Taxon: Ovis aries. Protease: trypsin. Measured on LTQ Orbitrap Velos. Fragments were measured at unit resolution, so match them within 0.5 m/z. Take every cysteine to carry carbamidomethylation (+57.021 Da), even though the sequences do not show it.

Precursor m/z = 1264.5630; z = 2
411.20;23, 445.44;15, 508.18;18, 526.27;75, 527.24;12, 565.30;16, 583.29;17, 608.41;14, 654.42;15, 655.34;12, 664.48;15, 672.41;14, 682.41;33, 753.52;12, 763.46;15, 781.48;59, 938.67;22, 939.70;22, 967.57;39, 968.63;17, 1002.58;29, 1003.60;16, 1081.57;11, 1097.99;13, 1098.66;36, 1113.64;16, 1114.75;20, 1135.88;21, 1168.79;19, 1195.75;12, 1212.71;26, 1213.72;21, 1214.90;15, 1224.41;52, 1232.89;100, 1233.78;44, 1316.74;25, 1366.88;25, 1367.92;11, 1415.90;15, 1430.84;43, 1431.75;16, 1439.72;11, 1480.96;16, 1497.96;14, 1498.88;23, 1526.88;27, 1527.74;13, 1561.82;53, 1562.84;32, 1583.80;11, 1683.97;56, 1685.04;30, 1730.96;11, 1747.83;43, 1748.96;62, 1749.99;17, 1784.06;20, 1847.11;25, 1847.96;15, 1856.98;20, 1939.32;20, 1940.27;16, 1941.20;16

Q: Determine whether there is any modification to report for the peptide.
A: Yes. Modification(s): oxidation on M19.

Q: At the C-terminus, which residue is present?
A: K, lysine.

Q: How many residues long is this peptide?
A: Peptide length = 21 residues.

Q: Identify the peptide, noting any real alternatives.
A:
1. HGTDDGVVWMNWQGSWYSM(+15.99)KK	confident

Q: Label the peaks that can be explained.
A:
b4	411.20
b5-H2O	508.18
b5	526.27
b5 13C	527.24
b6-H2O	565.30
b6	583.29
a7 or y5-H2O	654.42
b7-H2O	664.48
y5	672.41
b7	682.41
a8	753.52
b8-H2O	763.46
b8	781.48
a9	939.70
b9	967.57
b9 13C	968.63
y8	1002.58
y8 13C	1003.60
b10	1098.66
y9-NH3	1113.64
b11-NH3	1195.75
b11	1212.71
b11 13C	1213.72
y10	1316.74
y11	1430.84
y11 13C	1431.75
b13	1526.88
b13 13C	1527.74
y12	1561.82
y12 13C	1562.84
b14	1583.80
y13-NH3	1730.96
y13	1747.83
y14	1847.11
y14 13C	1847.96
b16	1856.98

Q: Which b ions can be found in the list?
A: b4, b5, b6, b7, b8, b9, b10, b11, b13, b14 and b16.

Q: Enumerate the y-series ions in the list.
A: y5, y8, y10, y11, y12, y13 and y14.

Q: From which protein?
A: Fibrinogen beta chain (JEQ12_007054, A0A836CUX2), residues 462 to 482; number of other genes with the same peptide: 1.